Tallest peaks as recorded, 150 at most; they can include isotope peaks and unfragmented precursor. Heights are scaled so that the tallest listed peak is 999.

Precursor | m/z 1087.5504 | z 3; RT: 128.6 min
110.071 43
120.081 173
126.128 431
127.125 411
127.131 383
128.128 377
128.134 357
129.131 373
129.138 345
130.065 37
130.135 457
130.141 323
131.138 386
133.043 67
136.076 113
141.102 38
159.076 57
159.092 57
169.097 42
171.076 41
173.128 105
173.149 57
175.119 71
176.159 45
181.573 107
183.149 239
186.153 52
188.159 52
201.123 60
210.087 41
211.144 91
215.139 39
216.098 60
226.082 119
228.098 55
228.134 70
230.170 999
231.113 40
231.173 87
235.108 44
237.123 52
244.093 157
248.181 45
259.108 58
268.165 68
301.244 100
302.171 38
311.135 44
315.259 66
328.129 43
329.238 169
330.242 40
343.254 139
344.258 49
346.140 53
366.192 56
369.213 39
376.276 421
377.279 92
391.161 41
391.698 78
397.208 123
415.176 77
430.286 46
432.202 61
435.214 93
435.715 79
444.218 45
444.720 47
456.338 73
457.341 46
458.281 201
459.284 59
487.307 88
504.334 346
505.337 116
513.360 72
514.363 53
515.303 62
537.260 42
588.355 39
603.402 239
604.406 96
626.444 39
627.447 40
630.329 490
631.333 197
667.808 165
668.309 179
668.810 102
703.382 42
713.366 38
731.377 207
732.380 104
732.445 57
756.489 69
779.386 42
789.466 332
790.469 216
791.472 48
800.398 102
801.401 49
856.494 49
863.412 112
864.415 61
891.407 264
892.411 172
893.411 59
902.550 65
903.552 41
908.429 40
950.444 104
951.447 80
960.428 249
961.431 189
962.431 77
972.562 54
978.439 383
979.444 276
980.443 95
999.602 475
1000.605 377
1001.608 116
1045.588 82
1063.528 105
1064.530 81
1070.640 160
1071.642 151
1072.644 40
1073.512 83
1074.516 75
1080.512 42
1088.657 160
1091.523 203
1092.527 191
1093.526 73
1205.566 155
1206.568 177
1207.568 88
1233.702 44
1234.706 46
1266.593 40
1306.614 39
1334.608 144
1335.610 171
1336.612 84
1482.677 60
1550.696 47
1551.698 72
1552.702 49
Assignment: (+229.16)-VEGDTC(+57.02)SLNEFSITGSTYAPIGEVQK(+229.16)
Match confidence: 99%
Other possibilities: none close
Modified residues: a TMT 6/10/11-plex tag on the N-terminus, carbamidomethylation on C6 and a TMT 6/10/11-plex tag on K26; Formula: C136[13C]8H228N32[15N]2O49S; Theoretical neutral mass: 3259.6324 Da; Precursor error: -0.9 ppm; Bond coverage: 19 of 25; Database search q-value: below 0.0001; Neutral mass: 3259.629 Da
Labelled peaks: 376.276: y1+, 504.334: y2+, 603.402: y3+, 732.445: y4+, 789.466: y5+, 902.550: y6+, 999.602: y7+, 1070.640: y8+, 1233.702: y9+, 329.238: b1+, 458.281: b2+, 515.303: b3+, 630.329: b4+, 731.377: b5+, 891.407: b6+, 978.439: b7+, 1091.523: b8+, 1205.566: b9+, 1334.608: b10+, 713.366: b5-H2O+, 960.428: b7-H2O+, 1073.512: b8-H2O+, 1550.696: b12-H2O+, 301.244: a1+, 430.286: a2+, 487.307: a3+, 703.382: a5+, 863.412: a6+, 950.444: a7+, 1063.528: a8+, 1306.614: a10+, 141.102: AP-CO internal, 159.076: TG internal, 169.097: AP internal, 173.128: SL-CO internal, 183.149: PI-CO internal, 201.123: SL internal, 211.144: PI internal, 215.139: IT internal, 216.098: NE-CO internal, 226.082: NE-H2O internal, 228.134: LN internal, 235.108: FS internal, 244.093: NE internal, 268.165: PIG internal, 302.171: SIT internal, 391.161: NEF internal, 397.208: PIGE internal, 120.081: imm F, 133.043: imm C(cam), 136.076: imm Y, 230.170: whole tag, 126.128: reporter, 127.125: reporter, 127.131: reporter, 128.128: reporter, 128.134: reporter, 129.131: reporter, 129.138: reporter, 130.135: reporter, 130.141: reporter, 131.138: reporter, 231.173: whole tag 13C, 330.242: b1+ 13C, 377.279: y1+ 13C, 459.284: b2+ 13C, 505.337: y2+ 13C, 604.406: y3+ 13C, 631.333: b4+ 13C, 732.380: b5+ 13C, 790.469: y5+ 13C, 791.472: y5+ 13C2, 864.415: a6+ 13C, 892.411: b6+ 13C, 893.411: b6+ 13C2, 903.552: y6+ 13C, 951.447: a7+ 13C, 961.431: b7-H2O+ 13C, 962.431: b7-H2O+ 13C2, 979.444: b7+ 13C, 980.443: b7+ 13C2, 1000.605: y7+ 13C, 1001.608: y7+ 13C2, 1064.530: a8+ 13C, 1071.642: y8+ 13C, 1072.644: y8+ 13C2, 1074.516: b8-H2O+ 13C, 1092.527: b8+ 13C, 1093.526: b8+ 13C2, 1206.568: b9+ 13C, 1207.568: b9+ 13C2, 1234.706: y9+ 13C, 1335.610: b10+ 13C, 1336.612: b10+ 13C2, 1551.698: b12-H2O+ 13C, 1552.702: b12-H2O+ 13C2

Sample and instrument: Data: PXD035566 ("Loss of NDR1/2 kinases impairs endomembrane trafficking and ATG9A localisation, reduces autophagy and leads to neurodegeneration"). Sample origin: Mus musculus. Experimental condition: strain: C57BL/6J background; material: hippocampus; time: postnatal day 20; extract: total proteome (phospho-enrichment flow-through), high-pH reversed-phase fraction; tmt mix: 5 control and 5 Ndr1/2 double knockout hippocampi; fraction: high-pH fraction 4. Digested with trypsin. Measured on Orbitrap Eclipse (HCD).